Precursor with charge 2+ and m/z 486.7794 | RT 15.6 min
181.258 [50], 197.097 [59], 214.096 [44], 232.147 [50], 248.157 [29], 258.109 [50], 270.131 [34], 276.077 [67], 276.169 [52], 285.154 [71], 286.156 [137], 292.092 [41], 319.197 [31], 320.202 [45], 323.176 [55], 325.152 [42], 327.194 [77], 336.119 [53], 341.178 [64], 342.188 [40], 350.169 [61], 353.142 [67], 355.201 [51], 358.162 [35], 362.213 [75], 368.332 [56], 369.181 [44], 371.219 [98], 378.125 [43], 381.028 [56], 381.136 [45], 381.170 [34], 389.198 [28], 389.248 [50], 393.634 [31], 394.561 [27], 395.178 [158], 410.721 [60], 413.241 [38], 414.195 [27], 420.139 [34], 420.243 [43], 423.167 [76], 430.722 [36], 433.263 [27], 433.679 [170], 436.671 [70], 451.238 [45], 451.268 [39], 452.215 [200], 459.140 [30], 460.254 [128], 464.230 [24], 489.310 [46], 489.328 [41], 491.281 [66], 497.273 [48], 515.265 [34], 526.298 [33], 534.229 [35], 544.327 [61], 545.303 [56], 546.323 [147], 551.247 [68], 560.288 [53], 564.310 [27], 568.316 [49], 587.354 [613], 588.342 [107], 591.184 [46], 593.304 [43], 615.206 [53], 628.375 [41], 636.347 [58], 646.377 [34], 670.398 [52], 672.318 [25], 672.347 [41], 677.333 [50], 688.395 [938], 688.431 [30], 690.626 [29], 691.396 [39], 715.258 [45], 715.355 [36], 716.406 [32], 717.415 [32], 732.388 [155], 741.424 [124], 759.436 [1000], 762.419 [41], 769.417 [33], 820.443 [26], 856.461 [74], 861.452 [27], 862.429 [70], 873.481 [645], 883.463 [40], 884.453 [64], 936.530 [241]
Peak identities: 276.169 [y2+], 389.248 [y3+], 587.354 [y5+], 688.395 [y6+], 759.436 [y7+], 873.481 [y8+], 285.154 [b3+], 670.398 [y6-H2O+], 741.424 [y7-H2O+], 371.219 [y7-H2O++], 856.461 [y8-NH3+], 369.181 [b4-NH3+], 413.241 [int. TTPI]
Suggested sequence: VNATTPITR [99%]
Elemental formula: C41H73N13O14 | Share of listed intensity explained: 43% | Backbone bonds with an ion: 6 of 8 | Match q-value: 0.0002 | Protein's organism: Brucella abortus | Observed mass: 971.544 Da | Residues whose order the peaks leave open: T5-P6, T8-R9

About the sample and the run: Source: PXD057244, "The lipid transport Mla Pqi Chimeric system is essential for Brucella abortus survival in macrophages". The origin of the sample is Brucella abortus. Cells lysed with DDM buffer and sonicated; avidin blocking; MpcA-StrepTag affinity purification on MagStrep XT beads; FASP tryptic digestion; LC-MS/MS on a timsTOF Pro. Sample details: material: cell lysate; extract: Strep-tag affinity pull-down of MpcA (MagStrep XT beads). Proteolysis was carried out with trypsin. The measurements were made on timsTOF Pro.